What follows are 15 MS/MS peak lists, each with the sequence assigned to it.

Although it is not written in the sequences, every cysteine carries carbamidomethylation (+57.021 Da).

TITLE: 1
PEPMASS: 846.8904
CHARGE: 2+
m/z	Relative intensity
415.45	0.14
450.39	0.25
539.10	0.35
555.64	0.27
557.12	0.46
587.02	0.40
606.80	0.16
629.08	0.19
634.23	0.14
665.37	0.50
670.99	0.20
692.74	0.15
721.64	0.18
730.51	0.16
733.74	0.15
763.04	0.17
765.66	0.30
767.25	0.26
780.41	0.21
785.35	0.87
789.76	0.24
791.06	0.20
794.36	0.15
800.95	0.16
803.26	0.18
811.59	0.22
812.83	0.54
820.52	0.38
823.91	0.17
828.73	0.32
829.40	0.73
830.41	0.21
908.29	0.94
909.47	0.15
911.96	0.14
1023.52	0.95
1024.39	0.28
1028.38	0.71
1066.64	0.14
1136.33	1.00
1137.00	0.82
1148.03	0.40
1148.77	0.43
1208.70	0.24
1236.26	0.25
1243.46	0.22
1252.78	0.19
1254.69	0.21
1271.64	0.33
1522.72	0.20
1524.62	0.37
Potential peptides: {"GLDDGVLDGADGWFQK": 0.90}
Molecular formula: C75H109N19O26; Calculated monoisotopic mass: 1691.7791 Da; Precursor mass error: -7.6 ppm; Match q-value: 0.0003
Ion assignments: y5 (665.37); y6 (780.41); y8 (908.29); y9 (1023.52); y10 (1136.33); y14 (1522.72); b6 (557.12); b8 (785.35); b11 (1028.38); b13 (1271.64); b6-18 (539.10); b8-18 (767.25); y8 iso1 (909.47); y9 iso1 (1024.39)

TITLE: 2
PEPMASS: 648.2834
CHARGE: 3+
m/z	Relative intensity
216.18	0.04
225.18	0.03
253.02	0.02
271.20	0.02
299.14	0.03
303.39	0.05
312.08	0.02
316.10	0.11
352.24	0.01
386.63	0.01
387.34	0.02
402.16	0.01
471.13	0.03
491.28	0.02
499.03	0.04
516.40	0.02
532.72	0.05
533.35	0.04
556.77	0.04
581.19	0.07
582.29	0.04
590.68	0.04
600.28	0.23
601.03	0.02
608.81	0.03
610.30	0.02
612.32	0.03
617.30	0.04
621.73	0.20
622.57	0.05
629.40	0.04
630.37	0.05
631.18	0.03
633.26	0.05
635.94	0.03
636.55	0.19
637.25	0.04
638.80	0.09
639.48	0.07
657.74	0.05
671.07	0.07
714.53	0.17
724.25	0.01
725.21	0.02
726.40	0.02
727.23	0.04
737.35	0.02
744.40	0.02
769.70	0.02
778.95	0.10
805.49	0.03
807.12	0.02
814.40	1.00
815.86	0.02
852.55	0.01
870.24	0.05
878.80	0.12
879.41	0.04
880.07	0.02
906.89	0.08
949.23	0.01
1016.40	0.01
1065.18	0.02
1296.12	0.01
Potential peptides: {"WEAELDSPYDDGFDRK": 0.99}
Molecular formula: C86H119N21O31; Calculated monoisotopic mass: 1941.8381 Da; Precursor mass error: -5.0 ppm; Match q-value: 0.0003
Ion assignments: y2 (303.39); y6 (737.35); y9^2 (556.77); y10^2 (600.28); y12^2 (714.53); y13^2 (778.95); y14^2 (814.40); y15^2 (878.80); b2 (316.10); b5 (629.40)

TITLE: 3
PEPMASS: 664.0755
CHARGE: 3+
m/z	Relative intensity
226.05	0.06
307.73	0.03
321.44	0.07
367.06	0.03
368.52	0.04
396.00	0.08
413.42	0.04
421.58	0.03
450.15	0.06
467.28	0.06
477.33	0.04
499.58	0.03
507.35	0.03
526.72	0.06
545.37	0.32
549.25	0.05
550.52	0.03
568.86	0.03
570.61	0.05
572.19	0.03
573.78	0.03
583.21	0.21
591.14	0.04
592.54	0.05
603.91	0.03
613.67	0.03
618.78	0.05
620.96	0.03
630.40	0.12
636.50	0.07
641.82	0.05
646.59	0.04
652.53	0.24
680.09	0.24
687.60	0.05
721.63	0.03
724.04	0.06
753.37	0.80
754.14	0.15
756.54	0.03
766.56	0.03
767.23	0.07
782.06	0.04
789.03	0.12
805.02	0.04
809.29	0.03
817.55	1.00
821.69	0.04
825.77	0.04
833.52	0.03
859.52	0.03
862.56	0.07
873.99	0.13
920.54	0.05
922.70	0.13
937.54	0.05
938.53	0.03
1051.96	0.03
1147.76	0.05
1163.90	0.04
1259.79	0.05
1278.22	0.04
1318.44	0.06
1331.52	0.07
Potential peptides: {"ENIGAFVHALLLAKPVGLK": 0.99}
Molecular formula: C94H156N24O23; Calculated monoisotopic mass: 1989.1775 Da; Precursor mass error: +13.6 ppm; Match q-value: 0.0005; From protein: Large ribosomal subunit protein uL1c (OsJ_21625, B9FTN9)
Ion assignments: y12 (1259.79); y12^2 (630.40); y13^2 (680.09); y14^2 (753.37); y15^2 (789.03); y16^2 (817.55); y16^3 (545.37); y17^2 (873.99); b18^2 (922.70); b2-18 (226.05); b4-18 (396.00); b5-18 (467.28); b11^2 or y17^3 (583.21)

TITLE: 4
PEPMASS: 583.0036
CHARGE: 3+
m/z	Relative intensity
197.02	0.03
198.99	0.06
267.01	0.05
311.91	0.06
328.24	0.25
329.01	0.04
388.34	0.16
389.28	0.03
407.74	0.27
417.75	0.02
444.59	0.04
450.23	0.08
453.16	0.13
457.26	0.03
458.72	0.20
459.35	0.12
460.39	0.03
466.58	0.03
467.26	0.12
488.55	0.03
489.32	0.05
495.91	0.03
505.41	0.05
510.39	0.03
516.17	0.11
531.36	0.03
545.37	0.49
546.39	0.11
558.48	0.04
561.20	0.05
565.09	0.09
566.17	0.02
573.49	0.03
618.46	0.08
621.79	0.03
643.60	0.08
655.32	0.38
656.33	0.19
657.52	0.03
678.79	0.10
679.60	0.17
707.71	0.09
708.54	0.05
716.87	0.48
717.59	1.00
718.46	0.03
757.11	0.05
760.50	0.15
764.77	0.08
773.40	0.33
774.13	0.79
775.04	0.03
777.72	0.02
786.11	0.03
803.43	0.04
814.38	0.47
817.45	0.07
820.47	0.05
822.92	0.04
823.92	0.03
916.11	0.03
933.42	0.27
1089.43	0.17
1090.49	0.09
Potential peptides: {"INNQNHLVPVLATSVK": 0.99}
Molecular formula: C77H131N23O23; Calculated monoisotopic mass: 1745.9788 Da; Precursor mass error: +5.8 ppm; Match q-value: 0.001; From protein: Os12g0236500 protein (Os12g0236500, A0A8J8XKR6)
Ion assignments: y6 (618.46); y7 (717.59); y8 (814.38); y8^2 (407.74); y9^2 (457.26); y14^2 (760.50); y15^3 (545.37); b7^2 (417.75); b8 (933.42); b8^2 (467.26); b9^2 (516.17); b10^2 (565.09); b11^2 (621.79); b13^2 (707.71); b4-17 (453.16); b8-17^2 or b8-18^2 (458.72); y7 iso1 (718.46)

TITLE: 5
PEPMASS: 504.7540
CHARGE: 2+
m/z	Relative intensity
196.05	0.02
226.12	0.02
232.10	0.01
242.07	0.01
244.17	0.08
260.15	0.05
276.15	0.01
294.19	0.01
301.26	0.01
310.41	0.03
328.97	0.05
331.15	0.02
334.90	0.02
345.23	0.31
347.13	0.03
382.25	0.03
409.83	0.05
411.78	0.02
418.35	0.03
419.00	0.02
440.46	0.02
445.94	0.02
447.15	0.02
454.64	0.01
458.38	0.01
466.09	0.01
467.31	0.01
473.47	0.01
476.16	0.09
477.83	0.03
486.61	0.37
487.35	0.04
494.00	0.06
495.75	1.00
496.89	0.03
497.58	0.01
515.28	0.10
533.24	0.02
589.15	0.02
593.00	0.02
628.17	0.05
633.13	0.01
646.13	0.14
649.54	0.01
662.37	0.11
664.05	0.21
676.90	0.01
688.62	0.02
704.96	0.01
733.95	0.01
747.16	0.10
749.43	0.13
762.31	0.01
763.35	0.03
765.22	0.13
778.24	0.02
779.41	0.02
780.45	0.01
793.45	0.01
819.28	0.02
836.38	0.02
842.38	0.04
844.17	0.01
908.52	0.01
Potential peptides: {"DGSSFGLTPK": 0.99}
Molecular formula: C44H69N11O16; Calculated monoisotopic mass: 1007.4924 Da; Precursor mass error: +1.1 ppm; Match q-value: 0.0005
Ion assignments: y2 (244.17); y3 (345.23); y5 (515.28); y6 (662.37); y7 (749.43); y8 (836.38); b3 (260.15); b4 (347.13); b8 (765.22); y2-18 (226.12); b4-18 (328.97); b5-18 (476.16); b7-18 (646.13); precursor-18^2 (495.75)

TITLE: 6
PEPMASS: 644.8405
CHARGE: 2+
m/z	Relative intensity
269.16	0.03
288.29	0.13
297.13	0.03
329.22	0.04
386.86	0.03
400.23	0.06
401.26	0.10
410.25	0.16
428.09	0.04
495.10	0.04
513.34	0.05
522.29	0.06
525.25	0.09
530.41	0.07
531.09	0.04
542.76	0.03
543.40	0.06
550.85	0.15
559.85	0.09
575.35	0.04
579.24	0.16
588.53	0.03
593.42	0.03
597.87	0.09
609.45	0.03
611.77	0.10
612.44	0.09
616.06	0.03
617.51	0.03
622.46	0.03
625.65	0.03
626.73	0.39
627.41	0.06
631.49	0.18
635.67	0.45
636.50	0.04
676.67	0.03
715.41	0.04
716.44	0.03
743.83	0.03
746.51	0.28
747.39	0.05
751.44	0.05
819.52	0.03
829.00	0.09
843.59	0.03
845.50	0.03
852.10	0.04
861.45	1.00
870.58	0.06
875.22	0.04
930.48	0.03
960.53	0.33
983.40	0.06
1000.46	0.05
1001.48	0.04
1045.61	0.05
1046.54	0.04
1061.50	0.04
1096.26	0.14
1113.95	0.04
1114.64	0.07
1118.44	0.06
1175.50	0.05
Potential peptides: {"LGGTVDDTELIR": 0.99}
Molecular formula: C54H93N15O21; Calculated monoisotopic mass: 1287.6670 Da; Precursor mass error: -0.5 ppm; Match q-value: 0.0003; From protein: T-complex protein 1 subunit delta (Os02g0332200, B9FWP3)
Ion assignments: y2 (288.29); y3 (401.26); y4 (530.41); y5 (631.49); y6 (746.51); y7 (861.45); y8 (960.53); y10^2 (559.85); b4 (329.22); b6 (543.40); b11 (1114.64); y4-17 (513.34); y7-18 (843.59); y10-18^2 (550.85); b5-18 (410.25); b6-18 (525.25); precursor-18^2 (635.67); y6 iso1 (747.39)

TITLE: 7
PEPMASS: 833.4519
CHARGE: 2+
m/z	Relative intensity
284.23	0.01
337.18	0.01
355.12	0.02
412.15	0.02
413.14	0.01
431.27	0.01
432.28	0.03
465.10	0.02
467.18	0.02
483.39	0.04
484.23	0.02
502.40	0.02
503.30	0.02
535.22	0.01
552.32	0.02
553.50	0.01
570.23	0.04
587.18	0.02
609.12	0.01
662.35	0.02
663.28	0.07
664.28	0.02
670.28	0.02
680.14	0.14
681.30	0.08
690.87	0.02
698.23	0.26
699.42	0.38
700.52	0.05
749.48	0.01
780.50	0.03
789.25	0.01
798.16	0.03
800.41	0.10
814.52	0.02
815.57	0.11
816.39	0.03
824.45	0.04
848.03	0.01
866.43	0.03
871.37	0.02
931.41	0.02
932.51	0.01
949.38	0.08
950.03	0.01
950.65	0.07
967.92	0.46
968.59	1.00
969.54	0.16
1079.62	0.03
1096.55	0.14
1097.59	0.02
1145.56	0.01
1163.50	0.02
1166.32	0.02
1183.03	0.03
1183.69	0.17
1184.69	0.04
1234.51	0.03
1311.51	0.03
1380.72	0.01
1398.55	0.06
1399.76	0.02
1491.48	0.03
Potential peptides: {"APVSQSQPATPVASVAR": 0.99}
Molecular formula: C71H120N22O24; Calculated monoisotopic mass: 1664.8846 Da; Precursor mass error: +2.8 ppm; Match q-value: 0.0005; From protein: Ubiquitin receptor RAD23 (Os06g0264300, A3BAG6)
Ion assignments: y4 (432.28); y5 (503.30); y7 (699.42); y8 (800.41); y10 (968.59); y11 (1096.55); y12 (1183.69); y13 (1311.51); y14 (1398.55); y16^2 (798.16); b4 (355.12); b5 (483.39); b6 (570.23); b7 (698.23); b9 (866.43); b13 (1234.51); y11-17 (1079.62); b5-18 (465.10); b6-18 (552.32); b7-18 (680.14); b10-18 (949.38); precursor-18^2 (824.45); y7 iso1 (700.52); y10 iso1 (969.54); y11 iso1 (1097.59); y12 iso1 (1184.69)

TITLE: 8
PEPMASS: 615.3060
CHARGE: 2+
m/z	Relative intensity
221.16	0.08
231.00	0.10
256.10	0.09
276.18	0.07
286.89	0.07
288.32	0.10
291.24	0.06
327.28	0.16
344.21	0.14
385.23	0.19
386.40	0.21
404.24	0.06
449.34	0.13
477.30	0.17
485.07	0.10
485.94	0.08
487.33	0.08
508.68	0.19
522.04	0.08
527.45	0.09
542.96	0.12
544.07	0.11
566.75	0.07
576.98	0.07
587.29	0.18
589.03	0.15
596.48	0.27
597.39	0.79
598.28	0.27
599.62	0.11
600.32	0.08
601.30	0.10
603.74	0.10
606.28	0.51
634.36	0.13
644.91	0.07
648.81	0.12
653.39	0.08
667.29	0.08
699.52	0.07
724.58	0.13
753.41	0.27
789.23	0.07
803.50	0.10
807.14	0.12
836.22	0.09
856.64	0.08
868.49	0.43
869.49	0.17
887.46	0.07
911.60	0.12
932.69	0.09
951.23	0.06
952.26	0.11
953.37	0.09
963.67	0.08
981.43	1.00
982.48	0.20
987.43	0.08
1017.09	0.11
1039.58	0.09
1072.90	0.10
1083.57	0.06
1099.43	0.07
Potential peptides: {"FTLDTDNYIK": 0.99}
Molecular formula: C56H84N12O19; Calculated monoisotopic mass: 1228.5976 Da; Precursor mass error: -0.1 ppm; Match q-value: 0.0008
Ion assignments: y6 (753.41); y7 (868.49); y8 (981.43); b4 (477.30); b9 (1083.57); y5-18 (634.36); b2-18 (231.00); b3-18 (344.21); b7-18 (789.23); a2 (221.16); a4 (449.34); precursor-18^2 (606.28); y7 iso1 (869.49); y8 iso1 (982.48)

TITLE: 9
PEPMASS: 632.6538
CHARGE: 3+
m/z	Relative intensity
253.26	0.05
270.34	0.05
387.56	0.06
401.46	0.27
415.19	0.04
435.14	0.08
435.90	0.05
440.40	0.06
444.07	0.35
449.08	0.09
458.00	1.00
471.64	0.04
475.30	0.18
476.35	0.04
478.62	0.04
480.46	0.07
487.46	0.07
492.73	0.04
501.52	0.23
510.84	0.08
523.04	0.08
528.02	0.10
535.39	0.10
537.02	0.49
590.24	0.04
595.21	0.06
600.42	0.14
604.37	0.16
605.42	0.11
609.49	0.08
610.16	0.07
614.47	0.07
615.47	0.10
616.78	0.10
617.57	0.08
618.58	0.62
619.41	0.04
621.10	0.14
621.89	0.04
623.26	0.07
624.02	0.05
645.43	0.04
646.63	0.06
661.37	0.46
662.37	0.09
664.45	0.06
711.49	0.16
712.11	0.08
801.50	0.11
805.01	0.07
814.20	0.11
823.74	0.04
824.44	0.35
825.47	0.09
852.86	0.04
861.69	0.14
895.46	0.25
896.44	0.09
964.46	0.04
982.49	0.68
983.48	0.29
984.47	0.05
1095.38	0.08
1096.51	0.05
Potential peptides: {"LRHKEHISAYGEGNER": 0.99}
Molecular formula: C80H126N28O26; Calculated monoisotopic mass: 1894.9398 Da; Precursor mass error: -0.1 ppm; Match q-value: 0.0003; From protein: Glutamine synthetase cytosolic isozyme 1-1 (GLN1-1, P14656)
Ion assignments: y4 (475.30); y5 (604.37); y6 (661.37); y7 (824.44); y8 (895.46); y9 (982.49); y11^2 (616.78); y14^2 (814.20); b2 (270.34); b4 (535.39); b5 (664.45); b6 (801.50); b6^2 (401.46); b7^2 (458.00); b8^2 (501.52); b9^2 (537.02); b10^2 (618.58); b12^2 (711.49); b15^2 (861.69); y9-18 (964.46); b2-17 (253.26); b9-18^2 (528.02); y4 iso1 (476.35); y6 iso1 (662.37); y7 iso1 (825.47); y8 iso1 (896.44); y9 iso1 (983.48)

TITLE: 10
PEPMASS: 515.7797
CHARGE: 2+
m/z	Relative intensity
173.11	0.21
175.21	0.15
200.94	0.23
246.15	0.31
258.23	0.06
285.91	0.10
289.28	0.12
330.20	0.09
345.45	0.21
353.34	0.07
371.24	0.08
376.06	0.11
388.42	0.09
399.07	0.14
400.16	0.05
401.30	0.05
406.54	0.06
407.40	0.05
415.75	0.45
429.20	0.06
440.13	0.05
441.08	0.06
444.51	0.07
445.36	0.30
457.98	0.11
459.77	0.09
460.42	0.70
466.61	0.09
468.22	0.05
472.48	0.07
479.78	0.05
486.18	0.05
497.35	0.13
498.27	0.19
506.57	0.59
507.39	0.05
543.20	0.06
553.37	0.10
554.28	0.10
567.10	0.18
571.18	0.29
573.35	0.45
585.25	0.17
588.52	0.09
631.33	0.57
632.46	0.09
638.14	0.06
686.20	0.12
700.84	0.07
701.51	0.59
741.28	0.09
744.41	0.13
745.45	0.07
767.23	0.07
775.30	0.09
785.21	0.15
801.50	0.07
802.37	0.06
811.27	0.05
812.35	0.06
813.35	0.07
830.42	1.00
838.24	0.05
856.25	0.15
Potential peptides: {"SLEQLDVAR": 0.99}
Molecular formula: C43H75N13O16; Calculated monoisotopic mass: 1029.5455 Da; Precursor mass error: -0.6 ppm; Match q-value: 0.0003
Ion assignments: y1 (175.21); y2 (246.15); y3 (345.45); y4 (460.42); y5 (573.35); y6 (701.51); y7 (830.42); y7^2 (415.75); y8^2 (472.48); b2 (200.94); b3 (330.20); b5 (571.18); b6 (686.20); b7 (785.21); b8 (856.25); y7-18 (812.35); y7-17 (813.35); b4-18 (440.13); b4-17 (441.08); b5-18 (553.37); a2 (173.11); precursor-18^2 (506.57)

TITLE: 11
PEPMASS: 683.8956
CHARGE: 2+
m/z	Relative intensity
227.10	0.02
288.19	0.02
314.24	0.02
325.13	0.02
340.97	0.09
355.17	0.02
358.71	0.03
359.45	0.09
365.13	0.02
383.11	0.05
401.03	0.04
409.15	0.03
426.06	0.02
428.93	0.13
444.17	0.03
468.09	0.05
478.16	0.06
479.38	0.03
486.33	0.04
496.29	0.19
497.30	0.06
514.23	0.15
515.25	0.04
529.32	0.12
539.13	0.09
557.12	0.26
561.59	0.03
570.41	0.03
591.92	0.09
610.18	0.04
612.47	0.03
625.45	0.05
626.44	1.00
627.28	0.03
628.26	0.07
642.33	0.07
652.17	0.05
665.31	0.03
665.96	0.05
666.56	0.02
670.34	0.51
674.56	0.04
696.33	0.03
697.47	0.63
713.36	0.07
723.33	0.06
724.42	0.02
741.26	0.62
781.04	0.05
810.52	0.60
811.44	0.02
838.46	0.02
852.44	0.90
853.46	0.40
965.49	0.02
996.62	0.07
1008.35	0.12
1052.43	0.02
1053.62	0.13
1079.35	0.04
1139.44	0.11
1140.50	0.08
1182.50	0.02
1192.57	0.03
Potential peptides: {"AIEGWLAPGIALR": 0.99}
Molecular formula: C64H103N17O16; Calculated monoisotopic mass: 1365.7769 Da; Precursor mass error: -0.2 ppm; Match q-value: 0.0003
Ion assignments: y2 (288.19); y5 (529.32); y6 (626.44); y7 (697.47); y8 (810.52); y9 (996.62); y10 (1053.62); y11^2 (591.92); b3 (314.24); b5 (557.12); b6 (670.34); b7 (741.26); b8 (838.46); b12 (1192.57); b5-18 (539.13); b7-18 (723.33); a6 (642.33); a7 (713.36); y6 iso1 (627.28); b7-18 iso1 (724.42); y8 iso1 (811.44)

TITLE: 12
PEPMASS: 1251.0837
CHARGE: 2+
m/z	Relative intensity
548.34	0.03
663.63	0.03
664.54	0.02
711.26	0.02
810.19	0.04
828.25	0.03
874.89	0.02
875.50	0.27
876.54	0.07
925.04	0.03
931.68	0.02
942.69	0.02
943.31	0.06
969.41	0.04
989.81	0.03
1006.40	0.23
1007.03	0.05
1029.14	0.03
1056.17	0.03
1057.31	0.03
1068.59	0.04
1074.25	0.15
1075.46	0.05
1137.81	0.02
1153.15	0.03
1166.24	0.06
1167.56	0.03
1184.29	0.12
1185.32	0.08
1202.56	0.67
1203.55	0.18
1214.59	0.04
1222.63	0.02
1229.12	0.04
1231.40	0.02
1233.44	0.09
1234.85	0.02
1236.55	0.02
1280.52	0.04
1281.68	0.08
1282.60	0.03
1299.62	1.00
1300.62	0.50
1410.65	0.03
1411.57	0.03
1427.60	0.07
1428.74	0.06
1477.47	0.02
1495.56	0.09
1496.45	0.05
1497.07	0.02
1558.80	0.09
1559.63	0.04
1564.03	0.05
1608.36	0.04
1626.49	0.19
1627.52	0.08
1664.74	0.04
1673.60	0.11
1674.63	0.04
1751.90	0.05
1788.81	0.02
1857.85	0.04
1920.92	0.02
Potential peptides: {"GVSSLAEALDMQPPVMPDDGNTTR": 0.99}
Molecular formula: C103H169N29O39S2; Calculated monoisotopic mass: 2500.1574 Da; Precursor mass error: -1.8 ppm; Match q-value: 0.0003; From protein: HUPF2 (B1250G12.14, Q6H470)
Ion assignments: y5 (548.34); y8 (875.50); y9 (1006.40); y12 (1299.62); y13 (1427.60); y14 (1558.80); y15 (1673.60); y17 (1857.85); y23^2 (1222.63); b10 (943.31); b11 (1074.25); b15 (1495.56); b16 (1626.49); y13-17 (1410.65); y11 or b12 (1202.56); y8 iso1 (876.54); y12 iso1 (1300.62); y13-17 iso1 (1411.57); y13 iso1 (1428.74); b15 iso1 (1496.45); y14 iso1 (1559.63); b16 iso1 (1627.52); y15 iso1 (1674.63)

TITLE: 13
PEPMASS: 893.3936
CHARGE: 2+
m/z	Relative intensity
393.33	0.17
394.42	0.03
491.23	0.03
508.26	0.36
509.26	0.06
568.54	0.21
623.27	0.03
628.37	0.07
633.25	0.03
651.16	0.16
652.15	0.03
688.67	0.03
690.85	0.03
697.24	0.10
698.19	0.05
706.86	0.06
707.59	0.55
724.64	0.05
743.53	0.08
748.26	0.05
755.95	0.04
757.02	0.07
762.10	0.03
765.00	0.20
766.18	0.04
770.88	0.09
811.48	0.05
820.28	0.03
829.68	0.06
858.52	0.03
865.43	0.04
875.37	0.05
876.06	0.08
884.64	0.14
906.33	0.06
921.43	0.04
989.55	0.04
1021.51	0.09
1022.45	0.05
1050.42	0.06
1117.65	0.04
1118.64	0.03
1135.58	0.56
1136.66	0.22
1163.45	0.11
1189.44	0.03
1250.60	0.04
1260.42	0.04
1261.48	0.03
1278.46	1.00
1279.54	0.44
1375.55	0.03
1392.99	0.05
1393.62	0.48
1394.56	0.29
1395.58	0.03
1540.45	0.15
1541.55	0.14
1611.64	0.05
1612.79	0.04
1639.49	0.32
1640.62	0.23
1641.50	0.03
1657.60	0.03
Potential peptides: {"AGEDYDGGRELDDFVK": 0.99}
Molecular formula: C76H112N20O30; Calculated monoisotopic mass: 1784.7853 Da; Precursor mass error: -7.1 ppm; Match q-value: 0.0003
Ion assignments: y3 (393.33); y4 (508.26); y7 (865.43); y8 (1021.51); y10 (1135.58); y10^2 (568.54); y11 (1250.60); y12^2 (707.59); y13^2 (765.00); y14 (1657.60); b6 (651.16); b9 (921.43); b10 (1050.42); b11 (1163.45); b12 (1278.46); b13 (1393.62); b13^2 (697.24); b14 (1540.45); b14^2 (770.88); b15 (1639.49); y4-17 (491.23); y10-18 (1117.65); b6-18 (633.25); b12-18 (1260.42); b13-18 (1375.55); a15 (1611.64); precursor-18^2 (884.64); y3 iso1 (394.42); y4 iso1 (509.26); b6 iso1 (652.15); y10-18 iso1 (1118.64); y10 iso1 (1136.66); b12 iso1 (1279.54); b13 iso1 (1394.56); b14 iso1 (1541.55)

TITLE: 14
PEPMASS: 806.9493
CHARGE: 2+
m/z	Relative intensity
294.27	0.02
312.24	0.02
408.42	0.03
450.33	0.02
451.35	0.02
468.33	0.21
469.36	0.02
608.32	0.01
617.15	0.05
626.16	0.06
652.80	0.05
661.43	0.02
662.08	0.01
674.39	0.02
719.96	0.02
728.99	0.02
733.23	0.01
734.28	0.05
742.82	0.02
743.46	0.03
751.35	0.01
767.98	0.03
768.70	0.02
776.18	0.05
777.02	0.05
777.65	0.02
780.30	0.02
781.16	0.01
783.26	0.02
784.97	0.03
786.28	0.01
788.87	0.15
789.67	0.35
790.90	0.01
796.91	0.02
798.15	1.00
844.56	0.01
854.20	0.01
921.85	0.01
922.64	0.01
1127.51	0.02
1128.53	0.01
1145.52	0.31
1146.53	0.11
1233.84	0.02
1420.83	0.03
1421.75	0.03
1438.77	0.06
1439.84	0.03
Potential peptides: {"KYAPTIGISVDHRR": 0.99}
Molecular formula: C71H117N23O20; Calculated monoisotopic mass: 1611.8845 Da; Precursor mass error: -0.3 ppm; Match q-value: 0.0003
Ion assignments: y3 (468.33); y11^2 (626.16); y12^2 (661.43); y13^2 (742.82); b6 (674.39); b8 (844.56); b11 (1145.52); b13 (1438.77); b13^2 (719.96); y3-18 (450.33); b11-18 (1127.51); b13-18 (1420.83); b13-17 (1421.75); precursor-18^2 (798.15); y3 iso1 (469.36); b11 iso1 (1146.53); b13 iso1 (1439.84)

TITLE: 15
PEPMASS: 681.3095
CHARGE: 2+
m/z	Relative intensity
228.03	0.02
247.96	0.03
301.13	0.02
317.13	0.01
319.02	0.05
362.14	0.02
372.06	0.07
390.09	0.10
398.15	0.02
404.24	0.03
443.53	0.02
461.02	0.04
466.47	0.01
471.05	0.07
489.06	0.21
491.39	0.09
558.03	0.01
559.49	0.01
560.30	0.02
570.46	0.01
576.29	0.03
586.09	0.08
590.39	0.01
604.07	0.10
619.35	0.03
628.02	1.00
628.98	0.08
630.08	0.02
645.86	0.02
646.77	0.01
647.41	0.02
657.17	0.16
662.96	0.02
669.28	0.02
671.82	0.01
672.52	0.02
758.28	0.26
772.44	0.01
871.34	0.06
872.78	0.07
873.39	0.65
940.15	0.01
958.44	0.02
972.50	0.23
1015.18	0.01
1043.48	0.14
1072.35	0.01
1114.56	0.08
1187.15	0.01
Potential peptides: {"SCAAVDAPVSGGDR": 0.99}
Molecular formula: C53H88N18O22S; Calculated monoisotopic mass: 1360.6041 Da; Precursor mass error: +0.2 ppm; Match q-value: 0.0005; From protein: D-threonine dehydrogenase (Os01g0742300, A0A0P0V821)
Ion assignments: y4 (404.24); y5 (491.39); y8 (758.28); y9 (873.39); y10 (972.50); y11 (1043.48); y12 (1114.56); b2 (247.96); b3 (319.02); b4 (390.09); b5 (489.06); b6 (604.07); b9 (871.34); b10 (958.44); y7-18 (669.28); b4-18 (372.06); b5-18 (471.05); b6-18 (586.09); b7-18 (657.17); a5 (461.02); a6 (576.29)

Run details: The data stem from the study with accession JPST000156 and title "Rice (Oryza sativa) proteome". The sample originates from Oryza sativa. Tryptic digests of cultured rice cell proteins, optionally fractionated by SCX or IEF; nanoLC-MS/MS on an LTQ Orbitrap hybrid ion trap-orbitrap. Digested with trypsin. Acquisition was done on LTQ Orbitrap. Expect fragment mass errors of up to 0.5 m/z.